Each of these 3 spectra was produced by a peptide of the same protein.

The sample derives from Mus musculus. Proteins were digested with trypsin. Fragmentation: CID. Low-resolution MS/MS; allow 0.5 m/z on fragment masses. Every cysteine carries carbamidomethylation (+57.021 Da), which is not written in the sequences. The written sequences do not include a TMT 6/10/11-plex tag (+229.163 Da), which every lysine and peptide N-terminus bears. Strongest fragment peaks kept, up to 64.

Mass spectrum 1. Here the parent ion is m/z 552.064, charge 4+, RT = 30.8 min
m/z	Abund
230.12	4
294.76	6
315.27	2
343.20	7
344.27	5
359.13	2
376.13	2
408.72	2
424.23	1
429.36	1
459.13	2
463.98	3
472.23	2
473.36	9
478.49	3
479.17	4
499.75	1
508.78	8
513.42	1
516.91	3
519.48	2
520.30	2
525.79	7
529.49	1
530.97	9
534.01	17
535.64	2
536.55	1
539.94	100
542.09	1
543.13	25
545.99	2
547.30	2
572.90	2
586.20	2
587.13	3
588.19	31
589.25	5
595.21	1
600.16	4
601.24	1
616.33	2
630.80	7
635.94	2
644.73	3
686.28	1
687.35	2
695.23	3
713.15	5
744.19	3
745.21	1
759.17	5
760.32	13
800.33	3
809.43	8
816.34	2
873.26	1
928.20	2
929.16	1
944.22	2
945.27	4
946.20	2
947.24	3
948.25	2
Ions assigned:
473.36,y4^2+
508.78,y5^2+
572.90,y6^2+
644.73,y8^2+
695.23,y9^2+
760.32,y10^2+
539.94,y11^3+
687.35,b5
530.97,b9^2+
630.80,b11^2+
534.01,y11-H2O^3+
588.19,y3 or b4
809.43,b12^2+ or y11^2+
Candidates:
1) TGAEVETGSQAKPDK	99%

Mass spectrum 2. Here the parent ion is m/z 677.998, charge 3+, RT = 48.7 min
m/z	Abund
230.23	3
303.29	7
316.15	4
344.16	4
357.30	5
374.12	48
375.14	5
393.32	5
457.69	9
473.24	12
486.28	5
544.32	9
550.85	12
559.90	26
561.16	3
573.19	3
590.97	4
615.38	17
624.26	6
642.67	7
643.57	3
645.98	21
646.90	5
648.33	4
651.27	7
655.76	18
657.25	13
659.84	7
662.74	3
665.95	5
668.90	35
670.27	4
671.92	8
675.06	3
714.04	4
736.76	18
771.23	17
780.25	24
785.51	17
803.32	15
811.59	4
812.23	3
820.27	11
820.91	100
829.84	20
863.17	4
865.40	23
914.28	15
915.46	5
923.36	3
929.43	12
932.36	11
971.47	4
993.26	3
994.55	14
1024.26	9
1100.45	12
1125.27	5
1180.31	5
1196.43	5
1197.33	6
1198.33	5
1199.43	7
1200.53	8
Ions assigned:
374.12,y3
473.24,y4
803.32,y7
932.36,y8
559.90,y10^2+
624.26,y11^2+
659.84,y12^2+
344.16,b1
544.32,b3
657.25,b4
971.47,b8
486.28,b8^2+
1100.45,b9
736.76,b12^2+
780.25,b13^2+
829.84,b14^2+
865.40,b15^2+
929.43,b16^2+
670.27,b11-H2O^2+
771.23,b13-H2O^2+
820.91,b14-H2O^2+
316.15,a1
457.69,y8-H2O^2+ or b7^2+
550.85,b9^2+ or y10-H2O^2+
615.38,b10^2+ or y11-H2O^2+
914.28,b7 or y8-H2O
671.92,prec-H2O^3+
375.14,y3 M+1
Candidates:
1) NAELGAEGEEQDSVAQR	99%

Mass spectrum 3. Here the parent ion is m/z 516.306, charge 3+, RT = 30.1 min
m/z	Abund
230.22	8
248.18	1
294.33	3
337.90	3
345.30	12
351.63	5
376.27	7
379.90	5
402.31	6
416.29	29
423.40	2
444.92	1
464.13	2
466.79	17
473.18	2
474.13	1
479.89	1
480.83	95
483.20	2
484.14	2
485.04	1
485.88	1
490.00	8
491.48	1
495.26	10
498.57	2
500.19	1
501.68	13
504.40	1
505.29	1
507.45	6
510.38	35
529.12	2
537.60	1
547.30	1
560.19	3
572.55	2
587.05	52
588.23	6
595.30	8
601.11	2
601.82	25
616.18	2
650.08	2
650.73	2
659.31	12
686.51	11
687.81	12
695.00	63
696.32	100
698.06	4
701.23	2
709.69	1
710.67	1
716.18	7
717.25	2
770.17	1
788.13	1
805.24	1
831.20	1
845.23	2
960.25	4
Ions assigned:
376.27,y1
490.00,y2
587.05,y3
716.18,y4
601.82,y6^2+
351.63,b2^2+
416.29,b3^2+
960.25,b4
480.83,b4^2+
529.12,b5^2+
473.18,y2-NH3
510.38,prec-H2O^3+
474.13,y2-NH3 M+1
588.23,y3 M+1
717.25,y4 M+1
Candidates:
1) DKEEPNK	99%

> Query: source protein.
G-protein coupled receptor-associated sorting protein 2 (Gprasp2, Q8BUY8).

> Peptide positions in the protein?
TGAEVETGSQAKPDK (2-16), DKEEPNK (344-350), NAELGAEGEEQDSVAQR (520-536).

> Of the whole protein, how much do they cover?
In residues: 39 of 826, or 5%.